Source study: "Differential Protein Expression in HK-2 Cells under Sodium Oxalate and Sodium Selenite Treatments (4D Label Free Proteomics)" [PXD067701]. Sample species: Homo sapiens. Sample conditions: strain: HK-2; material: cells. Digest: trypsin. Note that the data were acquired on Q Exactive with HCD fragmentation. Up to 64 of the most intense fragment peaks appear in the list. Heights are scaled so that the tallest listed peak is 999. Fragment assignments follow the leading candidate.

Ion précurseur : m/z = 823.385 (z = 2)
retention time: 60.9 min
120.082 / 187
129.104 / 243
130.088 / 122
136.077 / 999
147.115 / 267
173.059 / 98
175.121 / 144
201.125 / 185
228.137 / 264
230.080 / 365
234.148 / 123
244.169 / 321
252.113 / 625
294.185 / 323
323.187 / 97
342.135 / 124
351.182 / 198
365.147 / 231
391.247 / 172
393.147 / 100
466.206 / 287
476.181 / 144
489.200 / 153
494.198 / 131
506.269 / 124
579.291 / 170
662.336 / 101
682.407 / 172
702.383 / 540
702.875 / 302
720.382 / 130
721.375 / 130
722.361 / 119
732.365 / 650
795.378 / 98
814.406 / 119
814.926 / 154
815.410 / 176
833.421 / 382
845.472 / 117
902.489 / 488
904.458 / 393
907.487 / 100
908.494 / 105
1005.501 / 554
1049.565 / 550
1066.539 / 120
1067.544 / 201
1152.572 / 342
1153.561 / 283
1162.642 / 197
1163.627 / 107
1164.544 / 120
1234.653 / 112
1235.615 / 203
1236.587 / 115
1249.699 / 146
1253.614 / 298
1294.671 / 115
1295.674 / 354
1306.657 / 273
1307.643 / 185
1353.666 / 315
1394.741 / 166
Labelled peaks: 147.115 [y1 +K], 244.169 [y2 +P], 506.269 [y4 +DF], 732.365 [y6 +PE], 833.421 [y7 +T], 904.458 [y8 +A], 1005.501 [y9 +T], 1152.572 [y10 +F], 1253.614 [y11 +T], 173.059 [b2 +DG], 230.080 [b3 +G], 393.147 [b4 +Y], 494.198 [b5 +T], 129.104 [y1-H2O], 130.088 [y1-NH3], 815.410 [y7-H2O], 1235.615 [y11-H2O], 1236.587 [y11-NH3], 476.181 [b5-H2O], 365.147 [a4], 342.135 [PED internal], 120.082 [imm F], 136.077 [imm Y]
Peptide call: DGGYTFTATPEDFPK (almost certain, 99%)
Modified residues: none
Chemical formula: C75H104N16O26
Calculated monoisotopic mass: 1644.7308 Da
Backbone bonds with an ion: 11 of 14
Protein: Transducin beta-like protein 2 (TBL2, Q9Y4P3)
Residues: 171-185
Protein's organism: Homo sapiens
Neutral mass: 1644.755 Da
Specificity: one end was not made by the enzyme
Order not fixed by the main ion series: D1-G2, P10-E11, D12-F13